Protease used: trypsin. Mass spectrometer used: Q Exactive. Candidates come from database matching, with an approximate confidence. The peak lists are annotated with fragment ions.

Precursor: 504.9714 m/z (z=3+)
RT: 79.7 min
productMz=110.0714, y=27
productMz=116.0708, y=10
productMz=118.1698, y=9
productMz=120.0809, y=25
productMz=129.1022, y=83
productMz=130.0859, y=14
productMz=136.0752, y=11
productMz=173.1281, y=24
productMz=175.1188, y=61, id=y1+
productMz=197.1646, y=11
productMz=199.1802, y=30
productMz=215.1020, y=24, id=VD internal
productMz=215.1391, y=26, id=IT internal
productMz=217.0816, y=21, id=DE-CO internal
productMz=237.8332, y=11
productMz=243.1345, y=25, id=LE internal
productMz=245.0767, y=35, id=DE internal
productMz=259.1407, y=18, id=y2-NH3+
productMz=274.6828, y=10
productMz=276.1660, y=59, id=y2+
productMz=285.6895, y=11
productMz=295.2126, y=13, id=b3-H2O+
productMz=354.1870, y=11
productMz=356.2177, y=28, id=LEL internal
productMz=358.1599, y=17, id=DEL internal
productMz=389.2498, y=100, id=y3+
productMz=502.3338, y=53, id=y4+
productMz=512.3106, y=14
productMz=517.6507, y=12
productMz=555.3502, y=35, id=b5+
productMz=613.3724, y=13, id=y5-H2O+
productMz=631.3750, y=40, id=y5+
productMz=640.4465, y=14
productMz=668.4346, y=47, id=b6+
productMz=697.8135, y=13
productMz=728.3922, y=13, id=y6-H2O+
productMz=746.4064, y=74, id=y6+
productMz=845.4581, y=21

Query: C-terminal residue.
Arginine, i.e. R.

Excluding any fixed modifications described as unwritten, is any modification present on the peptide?
No, there is none to report.

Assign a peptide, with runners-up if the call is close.
AKLELLVDELITR (0.98)

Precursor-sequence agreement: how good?
The theoretical value, m/z 504.9714, yields a relative error of +0.1 ppm.